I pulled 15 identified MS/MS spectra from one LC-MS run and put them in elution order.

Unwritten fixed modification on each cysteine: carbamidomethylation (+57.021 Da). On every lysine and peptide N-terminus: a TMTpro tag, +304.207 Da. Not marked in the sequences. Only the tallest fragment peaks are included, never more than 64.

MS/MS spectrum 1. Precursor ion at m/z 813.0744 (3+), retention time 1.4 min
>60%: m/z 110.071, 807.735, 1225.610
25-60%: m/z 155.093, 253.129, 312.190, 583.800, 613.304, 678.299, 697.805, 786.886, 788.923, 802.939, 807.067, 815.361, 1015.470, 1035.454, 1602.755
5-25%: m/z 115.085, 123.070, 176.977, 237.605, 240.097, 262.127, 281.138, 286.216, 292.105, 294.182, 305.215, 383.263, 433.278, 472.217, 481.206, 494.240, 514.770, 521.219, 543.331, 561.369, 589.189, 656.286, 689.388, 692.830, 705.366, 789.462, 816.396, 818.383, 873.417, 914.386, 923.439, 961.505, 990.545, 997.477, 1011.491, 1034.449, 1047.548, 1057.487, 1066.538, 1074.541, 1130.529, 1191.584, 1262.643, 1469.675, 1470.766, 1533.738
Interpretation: QQQQSGNHPITVHCSAGAGR 90%
Elemental formula: C93[13C]7H162N34[15N]2O33S | Calculated monoisotopic mass: 2436.2001 Da | Backbone bonds with an ion: 8 of 19
Identified fragments: 110.071 = Imm-H; 294.182 = int(PIT-H2O); 305.215 = tag ion; 312.190 = int(PIT); 433.278 = b1; 472.217 = int(QQQS); 543.331 = b2-H2O; 613.304 = y12++; 678.299 = y7; 689.388 = b3; 802.939 = b12-H2O++; 807.067 = p-H2O+++; 815.361 = y8; 961.505 = b6; 997.477 = y10-H2O; 1015.470 = y10; 1225.610 = y12; 1533.738 = y15; 1602.755 = y16-H2O

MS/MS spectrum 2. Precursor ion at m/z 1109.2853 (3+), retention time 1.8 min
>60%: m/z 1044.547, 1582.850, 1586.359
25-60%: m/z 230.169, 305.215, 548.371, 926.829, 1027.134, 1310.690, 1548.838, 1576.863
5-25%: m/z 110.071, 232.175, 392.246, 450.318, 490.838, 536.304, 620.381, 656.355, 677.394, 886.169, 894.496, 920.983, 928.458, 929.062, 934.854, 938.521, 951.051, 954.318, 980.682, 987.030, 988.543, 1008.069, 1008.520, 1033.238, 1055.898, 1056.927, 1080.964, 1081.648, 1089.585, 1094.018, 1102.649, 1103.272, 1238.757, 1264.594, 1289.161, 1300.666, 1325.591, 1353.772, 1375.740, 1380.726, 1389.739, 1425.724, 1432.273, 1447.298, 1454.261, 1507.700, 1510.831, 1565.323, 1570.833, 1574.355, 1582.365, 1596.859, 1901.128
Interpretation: GEKEEEDKDDEEKPK 90%
Elemental formula: C113[13C]35H242N24[15N]10O49 | Calculated monoisotopic mass: 3324.8368 Da | Backbone bonds with an ion: 6 of 14
Identified fragments: 305.215 = tag ion; 490.838 = y3++; 548.371 = y2; 677.394 = y6++; 951.051 = y8++; 980.682 = y3; 987.030 = b9++; 1044.547 = b10++; 1103.272 = p-H2O+++; 1238.757 = y5; 1310.690 = b6; 1353.772 = y6; 1380.726 = b13-H2O++; 1389.739 = b13++; 1425.724 = b7; 1901.128 = y8

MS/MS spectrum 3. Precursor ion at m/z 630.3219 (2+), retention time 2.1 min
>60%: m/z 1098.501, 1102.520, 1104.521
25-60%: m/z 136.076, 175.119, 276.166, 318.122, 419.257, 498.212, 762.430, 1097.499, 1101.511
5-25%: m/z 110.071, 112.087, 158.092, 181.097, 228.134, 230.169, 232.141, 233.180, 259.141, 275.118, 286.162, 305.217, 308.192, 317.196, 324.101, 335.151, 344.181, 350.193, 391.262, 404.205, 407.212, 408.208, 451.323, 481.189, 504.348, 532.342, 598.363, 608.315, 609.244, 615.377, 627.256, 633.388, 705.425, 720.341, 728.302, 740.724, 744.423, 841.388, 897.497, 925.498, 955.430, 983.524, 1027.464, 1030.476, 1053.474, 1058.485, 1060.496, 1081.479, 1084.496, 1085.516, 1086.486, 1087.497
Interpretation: NITEYCR 99%
Elemental formula: C47[13C]7H87N13[15N]2O17S | Calculated monoisotopic mass: 1258.6301 Da | Backbone bonds with an ion: 6 of 6
Identified fragments: 112.087 = Imm-R-NH3; 136.076 = Imm-Y; 158.092 = y1-NH3; 175.119 = y1; 318.122 = y2-NH3; 335.151 = y2; 344.181 = int(ITE); 391.262 = a1; 419.257 = b1; 481.189 = y3-NH3; 498.212 = y3; 504.348 = a2; 532.342 = b2; 609.244 = y4-H2O; 615.377 = b3-H2O; 627.256 = y4; 633.388 = b3; 728.302 = y5; 744.423 = b4-H2O; 762.430 = b4; 841.388 = y6; 897.497 = a5; 925.498 = b5; 1085.516 = b6

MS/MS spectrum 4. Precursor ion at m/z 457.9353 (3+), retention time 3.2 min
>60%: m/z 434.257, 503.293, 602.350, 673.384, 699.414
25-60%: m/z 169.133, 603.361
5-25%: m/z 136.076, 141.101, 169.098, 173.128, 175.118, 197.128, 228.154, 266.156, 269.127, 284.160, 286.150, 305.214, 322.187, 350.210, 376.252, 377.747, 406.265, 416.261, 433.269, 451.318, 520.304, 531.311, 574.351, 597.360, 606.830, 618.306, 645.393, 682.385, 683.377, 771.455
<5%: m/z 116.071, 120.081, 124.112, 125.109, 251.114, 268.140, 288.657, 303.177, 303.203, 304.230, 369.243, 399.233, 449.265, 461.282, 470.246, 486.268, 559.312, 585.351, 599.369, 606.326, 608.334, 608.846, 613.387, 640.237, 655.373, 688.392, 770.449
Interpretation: EPAAPVSIQR 99%
Elemental formula: C54[13C]7H103N15[15N]2O18 | Calculated monoisotopic mass: 1370.7843 Da | Backbone bonds with an ion: 8 of 9
Identified fragments: 141.101 = int(PA-CO); 169.098 = int(PA); 169.133 = int(PV-CO); 175.118 = y1; 197.128 = int(PV); 284.160 = int(PVS); 286.150 = y2-NH3; 303.177 = y2; 305.214 = tag ion; 350.210 = y6++; 399.233 = y3-NH3; 406.265 = a1; 416.261 = y3; 434.257 = b1; 486.268 = y4-NH3; 503.293 = y4; 531.311 = b2; 574.351 = a3; 602.350 = b3; 645.393 = a4; 655.373 = b4-H2O; 673.384 = b4; 682.385 = y6-NH3; 699.414 = y6

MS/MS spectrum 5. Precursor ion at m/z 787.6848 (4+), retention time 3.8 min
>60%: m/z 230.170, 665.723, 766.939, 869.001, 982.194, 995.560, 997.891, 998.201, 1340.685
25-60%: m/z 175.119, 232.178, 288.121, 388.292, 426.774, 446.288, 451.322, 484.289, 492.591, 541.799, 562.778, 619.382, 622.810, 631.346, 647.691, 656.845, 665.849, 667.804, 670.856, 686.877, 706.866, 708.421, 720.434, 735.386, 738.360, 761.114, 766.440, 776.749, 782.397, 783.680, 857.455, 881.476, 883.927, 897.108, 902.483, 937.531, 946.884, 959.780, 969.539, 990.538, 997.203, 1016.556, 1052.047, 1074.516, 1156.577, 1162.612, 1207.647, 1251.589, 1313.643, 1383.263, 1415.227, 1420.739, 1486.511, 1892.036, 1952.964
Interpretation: KDDDEEAPKPSSDLEAGK 90%
Elemental formula: C111[13C]28H227N25[15N]8O47 | Calculated monoisotopic mass: 3146.7089 Da | Backbone bonds with an ion: 8 of 17
Identified fragments: 426.774 = b2++; 451.322 = y1; 484.289 = b3++; 541.799 = b4++; 647.691 = b9+++; 670.856 = b6++; 708.421 = y4; 869.001 = y11++; 1207.647 = y9; 1340.685 = b6

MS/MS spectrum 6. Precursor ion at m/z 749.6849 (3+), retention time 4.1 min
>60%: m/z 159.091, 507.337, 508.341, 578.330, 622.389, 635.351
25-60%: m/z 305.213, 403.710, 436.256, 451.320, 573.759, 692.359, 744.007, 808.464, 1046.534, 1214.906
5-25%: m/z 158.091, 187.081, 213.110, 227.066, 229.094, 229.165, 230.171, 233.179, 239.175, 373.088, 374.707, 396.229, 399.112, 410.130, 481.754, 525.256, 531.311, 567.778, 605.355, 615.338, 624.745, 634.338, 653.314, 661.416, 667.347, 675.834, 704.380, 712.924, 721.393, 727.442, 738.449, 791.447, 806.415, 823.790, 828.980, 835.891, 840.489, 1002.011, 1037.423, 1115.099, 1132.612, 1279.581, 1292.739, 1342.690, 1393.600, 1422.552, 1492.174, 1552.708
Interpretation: MAAGNGNEDDCWNGK 99%
Elemental formula: C80[13C]14H145N23[15N]4O32S2 | Calculated monoisotopic mass: 2246.0341 Da | Backbone bonds with an ion: 8 of 14
Identified fragments: 159.091 = Imm-W; 229.094 = int(GNG); 305.213 = tag ion; 436.256 = b1; 451.320 = y1; 508.341 = y2; 578.330 = b3; 605.355 = y3-NH3; 622.389 = y3; 635.351 = b4; 744.007 = p-NH3+++; 806.415 = b6; 808.464 = y4; 1422.552 = b11-NH3

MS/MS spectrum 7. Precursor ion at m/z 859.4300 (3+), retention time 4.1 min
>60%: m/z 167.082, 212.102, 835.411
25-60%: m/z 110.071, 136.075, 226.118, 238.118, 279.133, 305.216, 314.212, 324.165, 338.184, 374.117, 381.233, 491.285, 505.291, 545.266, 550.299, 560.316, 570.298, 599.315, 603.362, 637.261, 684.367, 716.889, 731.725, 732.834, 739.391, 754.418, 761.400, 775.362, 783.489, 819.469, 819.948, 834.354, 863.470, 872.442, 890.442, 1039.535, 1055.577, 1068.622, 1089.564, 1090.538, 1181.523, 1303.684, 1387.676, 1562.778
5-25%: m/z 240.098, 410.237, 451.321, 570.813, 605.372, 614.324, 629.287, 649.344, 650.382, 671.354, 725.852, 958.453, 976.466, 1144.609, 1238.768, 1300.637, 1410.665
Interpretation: SSPGDSPSAVSPNLSPSASPTSSR 90%
Elemental formula: C100[13C]7H175N29[15N]2O42 | Calculated monoisotopic mass: 2575.2686 Da | Backbone bonds with an ion: 6 of 23
Identified fragments: 305.216 = tag ion; 775.362 = y8-NH3; 835.411 = b6; 958.453 = y10-H2O; 976.466 = y10; 1089.564 = y11; 1090.538 = b9; 1300.637 = y13; 1387.676 = y14

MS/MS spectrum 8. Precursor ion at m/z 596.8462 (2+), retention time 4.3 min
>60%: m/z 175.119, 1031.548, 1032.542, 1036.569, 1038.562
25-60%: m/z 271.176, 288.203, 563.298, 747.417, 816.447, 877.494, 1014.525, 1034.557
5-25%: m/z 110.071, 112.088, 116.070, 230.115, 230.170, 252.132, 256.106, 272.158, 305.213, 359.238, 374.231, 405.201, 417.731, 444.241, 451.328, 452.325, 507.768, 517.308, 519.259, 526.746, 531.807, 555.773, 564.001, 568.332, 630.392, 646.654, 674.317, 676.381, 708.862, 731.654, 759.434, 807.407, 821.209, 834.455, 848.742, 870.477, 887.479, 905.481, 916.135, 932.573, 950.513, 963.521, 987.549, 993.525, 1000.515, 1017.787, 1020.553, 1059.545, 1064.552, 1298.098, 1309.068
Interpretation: EELASALR 99%
Elemental formula: C45[13C]7H90N12[15N]2O17 | Calculated monoisotopic mass: 1191.6784 Da | Backbone bonds with an ion: 7 of 7
Identified fragments: 112.088 = Imm-R-NH3; 175.119 = y1; 230.115 = int(ASA); 271.176 = y2-NH3; 272.158 = int(LAS); 288.203 = y2; 305.213 = tag ion; 359.238 = y3; 517.308 = y5; 563.298 = b2; 630.392 = y6; 676.381 = b3; 747.417 = b4; 759.434 = y7; 816.447 = b5-H2O; 834.455 = b5; 877.494 = a6; 887.479 = b6-H2O; 905.481 = b6

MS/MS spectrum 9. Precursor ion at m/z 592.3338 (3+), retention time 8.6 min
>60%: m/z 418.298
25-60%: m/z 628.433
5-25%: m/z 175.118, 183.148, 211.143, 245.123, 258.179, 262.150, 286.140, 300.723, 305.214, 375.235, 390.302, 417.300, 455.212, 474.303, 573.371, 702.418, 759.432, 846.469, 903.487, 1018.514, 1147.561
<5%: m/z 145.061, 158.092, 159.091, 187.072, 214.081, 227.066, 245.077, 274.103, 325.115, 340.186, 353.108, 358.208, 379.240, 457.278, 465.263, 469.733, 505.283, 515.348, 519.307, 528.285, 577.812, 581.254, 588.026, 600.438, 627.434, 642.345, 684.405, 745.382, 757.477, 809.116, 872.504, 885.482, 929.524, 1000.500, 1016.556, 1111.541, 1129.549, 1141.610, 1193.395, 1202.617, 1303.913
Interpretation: IPIEDGSGEVVLSR 99%
Elemental formula: C71[13C]7H132N18[15N]2O26 | Calculated monoisotopic mass: 1773.9797 Da | Backbone bonds with an ion: 13 of 13
Identified fragments: 145.061 = int(GS); 158.092 = y1-NH3; 175.118 = y1; 183.148 = int(PI-CO); 187.072 = int(GE); 211.143 = int(PI); 227.066 = int(ED-H2O); 245.077 = int(ED); 245.123 = y2-NH3; 262.150 = y2; 274.103 = int(SGE); 286.140 = int(GEV); 305.214 = tag ion; 340.186 = int(PIE); 358.208 = y3-NH3; 375.235 = y3; 390.302 = a1; 418.298 = b1; 455.212 = int(PIED); 457.278 = y4-NH3; 474.303 = y4; 515.348 = b2; 573.371 = y5; 600.438 = a3; 628.433 = b3; 684.405 = y6-H2O; 702.418 = y6; 757.477 = b4; 759.432 = y7; 846.469 = y8; 872.504 = b5; 885.482 = y9-H2O; 903.487 = y9; 929.524 = b6; 1000.500 = y10-H2O; 1016.556 = b7; 1018.514 = y10; 1129.549 = y11-H2O; 1147.561 = y11; 1202.617 = b9

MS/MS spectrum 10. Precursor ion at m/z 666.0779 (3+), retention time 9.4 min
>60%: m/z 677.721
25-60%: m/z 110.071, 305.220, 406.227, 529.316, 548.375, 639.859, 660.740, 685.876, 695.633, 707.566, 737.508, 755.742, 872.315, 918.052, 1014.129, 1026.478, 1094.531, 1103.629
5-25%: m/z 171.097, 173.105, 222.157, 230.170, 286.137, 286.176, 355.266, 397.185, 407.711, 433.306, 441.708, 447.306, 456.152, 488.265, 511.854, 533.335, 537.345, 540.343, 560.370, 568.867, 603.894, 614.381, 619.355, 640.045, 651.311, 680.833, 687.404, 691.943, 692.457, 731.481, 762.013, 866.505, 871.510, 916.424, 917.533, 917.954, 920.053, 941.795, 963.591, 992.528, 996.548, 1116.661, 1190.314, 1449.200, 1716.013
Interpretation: KGVWGVFYK 90%
Elemental formula: C79[13C]21H153N15[15N]6O20 | Calculated monoisotopic mass: 1995.2127 Da | Backbone bonds with an ion: 5 of 8
Identified fragments: 433.306 = y1-H2O; 447.306 = b3++; 540.343 = b4++; 568.867 = b5++; 614.381 = y2; 737.508 = b1; 917.533 = y5; 1103.629 = y6

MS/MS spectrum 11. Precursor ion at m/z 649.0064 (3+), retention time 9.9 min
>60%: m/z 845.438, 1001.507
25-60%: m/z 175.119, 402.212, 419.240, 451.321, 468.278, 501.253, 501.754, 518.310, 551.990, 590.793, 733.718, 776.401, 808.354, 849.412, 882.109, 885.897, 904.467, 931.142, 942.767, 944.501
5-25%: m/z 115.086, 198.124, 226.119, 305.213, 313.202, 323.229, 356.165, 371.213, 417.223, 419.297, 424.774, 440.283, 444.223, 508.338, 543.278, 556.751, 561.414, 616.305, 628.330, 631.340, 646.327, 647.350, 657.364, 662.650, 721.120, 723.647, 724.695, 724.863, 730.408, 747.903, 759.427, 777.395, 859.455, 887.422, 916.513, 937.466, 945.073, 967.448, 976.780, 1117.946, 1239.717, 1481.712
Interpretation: YYVDVPQEEVPFR 99%
Elemental formula: C85[13C]7H134N18[15N]2O26 | Calculated monoisotopic mass: 1943.9954 Da | Backbone bonds with an ion: 11 of 12
Identified fragments: 175.119 = y1; 305.213 = tag ion; 402.212 = y3-NH3; 419.240 = y3; 440.283 = a1; 444.223 = y7-NH3++; 468.278 = b1; 501.253 = y8++; 501.754 = y8++ 13C; 518.310 = y4; 631.340 = b2; 647.350 = y5; 730.408 = b3; 776.401 = y6; 845.438 = b4; 887.422 = y7-NH3; 904.467 = y7; 916.513 = a5; 944.501 = b5; 1001.507 = y8

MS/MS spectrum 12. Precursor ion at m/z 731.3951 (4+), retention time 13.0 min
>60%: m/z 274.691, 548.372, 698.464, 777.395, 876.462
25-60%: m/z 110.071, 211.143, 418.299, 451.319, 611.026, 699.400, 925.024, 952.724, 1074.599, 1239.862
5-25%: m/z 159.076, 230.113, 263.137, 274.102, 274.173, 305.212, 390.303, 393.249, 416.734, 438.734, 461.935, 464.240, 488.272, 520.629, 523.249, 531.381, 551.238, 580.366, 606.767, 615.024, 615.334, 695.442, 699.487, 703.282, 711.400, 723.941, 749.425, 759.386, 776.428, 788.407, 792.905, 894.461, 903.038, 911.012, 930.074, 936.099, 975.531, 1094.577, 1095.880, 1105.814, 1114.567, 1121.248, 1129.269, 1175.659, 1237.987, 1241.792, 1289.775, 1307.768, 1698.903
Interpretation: IEDDVVVTQDSPLILSADCPK 99%
Elemental formula: C115[13C]14H214N26[15N]4O43S | Calculated monoisotopic mass: 2921.5553 Da | Backbone bonds with an ion: 9 of 20
Identified fragments: 274.102 = int(SAD); 274.691 = y2++; 305.212 = tag ion; 390.303 = a1; 418.299 = b1; 438.734 = y5-H2O++; 451.319 = y1; 548.372 = y2; 759.386 = b4-H2O; 777.395 = b4; 876.462 = b5; 894.461 = y5; 975.531 = b6; 1074.599 = b7; 1094.577 = y7

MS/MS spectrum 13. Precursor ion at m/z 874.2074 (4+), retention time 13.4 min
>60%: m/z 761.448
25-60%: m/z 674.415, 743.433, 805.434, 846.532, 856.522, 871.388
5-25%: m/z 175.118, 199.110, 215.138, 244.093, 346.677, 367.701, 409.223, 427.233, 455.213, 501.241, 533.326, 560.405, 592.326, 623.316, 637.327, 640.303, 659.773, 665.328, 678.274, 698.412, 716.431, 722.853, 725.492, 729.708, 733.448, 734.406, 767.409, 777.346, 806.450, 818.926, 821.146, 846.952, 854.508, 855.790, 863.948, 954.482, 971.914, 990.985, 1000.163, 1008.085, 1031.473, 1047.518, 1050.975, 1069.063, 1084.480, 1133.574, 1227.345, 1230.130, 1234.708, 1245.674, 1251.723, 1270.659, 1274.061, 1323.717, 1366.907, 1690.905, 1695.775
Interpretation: GTEAAAVPEVELSDQPENTFLHPIIQIDR 90%
Elemental formula: C148[13C]7H246N38[15N]2O51 | Calculated monoisotopic mass: 3492.8061 Da | Backbone bonds with an ion: 7 of 28
Identified fragments: 175.118 = y1; 592.326 = b3; 734.406 = b5; 805.434 = b6; 846.952 = y14++; 854.508 = y7; 1234.708 = y10-NH3; 1251.723 = y10

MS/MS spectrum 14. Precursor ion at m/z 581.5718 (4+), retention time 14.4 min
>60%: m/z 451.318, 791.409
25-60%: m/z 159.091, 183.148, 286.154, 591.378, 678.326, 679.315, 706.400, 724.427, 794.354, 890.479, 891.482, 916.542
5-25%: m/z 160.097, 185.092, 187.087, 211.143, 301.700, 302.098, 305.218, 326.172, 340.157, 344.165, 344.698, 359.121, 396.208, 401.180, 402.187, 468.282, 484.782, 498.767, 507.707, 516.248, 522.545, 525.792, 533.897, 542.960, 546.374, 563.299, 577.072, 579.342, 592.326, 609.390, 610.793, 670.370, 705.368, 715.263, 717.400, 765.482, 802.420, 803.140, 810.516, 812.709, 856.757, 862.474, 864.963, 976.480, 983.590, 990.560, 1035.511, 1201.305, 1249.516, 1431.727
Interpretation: EEDLVVWVDPLDGTK 99%
Elemental formula: C93[13C]14H169N19[15N]4O33 | Calculated monoisotopic mass: 2322.2604 Da | Backbone bonds with an ion: 6 of 14
Identified fragments: 159.091 = Imm-W; 326.172 = int(DPL); 401.180 = int(WVD); 451.318 = y1; 563.299 = b2; 577.072 = p-H2O++++; 591.378 = y3-H2O; 609.390 = y3; 678.326 = b3; 706.400 = y4-H2O; 717.400 = y10++; 791.409 = b4; 890.479 = b5; 891.482 = b5 13C; 916.542 = y6-H2O

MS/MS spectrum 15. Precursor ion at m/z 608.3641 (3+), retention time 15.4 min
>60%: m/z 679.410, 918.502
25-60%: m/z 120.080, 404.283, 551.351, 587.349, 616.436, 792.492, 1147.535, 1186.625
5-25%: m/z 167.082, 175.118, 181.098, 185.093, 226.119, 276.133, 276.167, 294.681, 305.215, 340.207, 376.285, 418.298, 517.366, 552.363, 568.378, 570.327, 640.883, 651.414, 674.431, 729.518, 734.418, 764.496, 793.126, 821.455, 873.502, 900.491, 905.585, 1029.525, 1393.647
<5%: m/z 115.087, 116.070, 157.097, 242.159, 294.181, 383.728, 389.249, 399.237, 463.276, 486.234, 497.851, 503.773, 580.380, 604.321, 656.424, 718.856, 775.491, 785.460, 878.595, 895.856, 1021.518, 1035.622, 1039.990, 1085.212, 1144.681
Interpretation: VFQLLPSFPTLTR 99%
Elemental formula: C81[13C]7H140N18[15N]2O21 | Calculated monoisotopic mass: 1822.0677 Da | Backbone bonds with an ion: 11 of 12
Identified fragments: 120.080 = Imm-F; 157.097 = int(PS-CO); 167.082 = int(PS-H2O); 175.118 = y1; 185.093 = int(PS); 276.133 = int(FQ); 276.167 = y2; 294.181 = y5++; 305.215 = tag ion; 376.285 = a1; 389.249 = y3; 404.283 = b1; 551.351 = b2; 570.327 = y5-NH3; 587.349 = y5; 651.414 = a3; 679.410 = b3; 734.418 = y6; 764.496 = a4; 792.492 = b4; 821.455 = y7; 900.491 = y8-H2O; 905.585 = b5; 918.502 = y8; 1144.681 = y10

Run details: Species of origin: Homo sapiens. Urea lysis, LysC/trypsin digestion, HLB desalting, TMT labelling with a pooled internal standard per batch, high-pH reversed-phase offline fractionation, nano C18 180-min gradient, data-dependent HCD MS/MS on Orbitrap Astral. Sample conditions: run type: fraction series; material: spinal cord tissue; extract: high-pH reversed-phase peptide fraction; fraction: 62. The peptides come from proteins digested with trypsin. Instrument = Orbitrap Astral; fragmentation = HCD.